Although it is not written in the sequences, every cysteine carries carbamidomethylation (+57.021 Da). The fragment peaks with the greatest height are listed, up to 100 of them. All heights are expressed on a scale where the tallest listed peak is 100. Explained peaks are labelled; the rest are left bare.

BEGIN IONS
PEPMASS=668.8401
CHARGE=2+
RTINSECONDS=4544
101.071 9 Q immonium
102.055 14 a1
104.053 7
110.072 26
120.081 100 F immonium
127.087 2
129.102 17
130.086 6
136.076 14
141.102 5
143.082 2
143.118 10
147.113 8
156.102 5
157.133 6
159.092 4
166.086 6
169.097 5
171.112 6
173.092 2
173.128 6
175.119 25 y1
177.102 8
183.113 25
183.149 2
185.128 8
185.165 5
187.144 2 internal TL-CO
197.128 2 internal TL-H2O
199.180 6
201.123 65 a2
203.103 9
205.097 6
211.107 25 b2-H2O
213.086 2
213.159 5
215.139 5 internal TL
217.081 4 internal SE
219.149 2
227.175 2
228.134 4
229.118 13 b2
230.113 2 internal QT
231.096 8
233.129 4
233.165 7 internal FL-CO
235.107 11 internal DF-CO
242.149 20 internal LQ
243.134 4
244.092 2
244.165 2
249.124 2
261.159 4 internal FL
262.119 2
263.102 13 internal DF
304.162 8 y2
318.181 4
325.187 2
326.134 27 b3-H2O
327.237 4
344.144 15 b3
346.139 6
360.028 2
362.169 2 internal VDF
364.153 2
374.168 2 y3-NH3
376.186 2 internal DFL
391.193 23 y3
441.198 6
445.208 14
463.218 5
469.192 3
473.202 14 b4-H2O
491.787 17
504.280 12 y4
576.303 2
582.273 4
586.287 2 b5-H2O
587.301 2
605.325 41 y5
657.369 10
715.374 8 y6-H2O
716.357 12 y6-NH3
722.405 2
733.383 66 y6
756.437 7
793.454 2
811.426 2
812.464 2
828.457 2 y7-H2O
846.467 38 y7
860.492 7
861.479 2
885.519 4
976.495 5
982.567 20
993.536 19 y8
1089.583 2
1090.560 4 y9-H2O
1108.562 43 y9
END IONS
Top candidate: EVDFLQTLSER (99%)
Modified residues: none
Chemical formula: C58H93N15O21
Monoisotopic mass: 1335.6670 Da
Precursor error: -1.0 ppm
Share of listed intensity explained: 63%
Cleavages seen: 9 of 10
Protein: SAM-dependent methyltransferase (MXAN_5681, Q1D0K4)
Observed mass: 1335.666 Da
Order not shown by the fragments: E1-V2

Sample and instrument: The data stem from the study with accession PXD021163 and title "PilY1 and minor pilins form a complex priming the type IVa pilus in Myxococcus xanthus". Sample species: Myxococcus xanthus DK 1622. Experimental condition: strain: DK1622 derivative. Protease used: trypsin. Instrument | Q Exactive.